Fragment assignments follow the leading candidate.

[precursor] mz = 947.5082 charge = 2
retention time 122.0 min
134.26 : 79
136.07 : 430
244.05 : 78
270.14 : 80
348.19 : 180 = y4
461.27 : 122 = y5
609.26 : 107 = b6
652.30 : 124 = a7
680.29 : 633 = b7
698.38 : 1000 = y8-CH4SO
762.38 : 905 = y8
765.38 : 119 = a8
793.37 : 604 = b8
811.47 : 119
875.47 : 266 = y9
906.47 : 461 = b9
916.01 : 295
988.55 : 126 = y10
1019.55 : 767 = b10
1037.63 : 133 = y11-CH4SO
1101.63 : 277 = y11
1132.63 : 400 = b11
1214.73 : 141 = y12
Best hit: VGEGEHAILLLPGM[Oxidation]LGSGK - very likely, 90%
Modifications: oxidation on M14 | Formula: C83H140N22O26S | Backbone bonds with an ion: 8 of 18 | Protein match: Serine hydrolase BPHL (Bphl, Q8R164) | Residues: 56-74 | Taxon: Mus musculus

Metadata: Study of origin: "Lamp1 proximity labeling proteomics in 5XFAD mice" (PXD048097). Sample: Mus musculus. Protein digestion was performed with trypsin. Fragmentation: HCD; instrument: Q Exactive.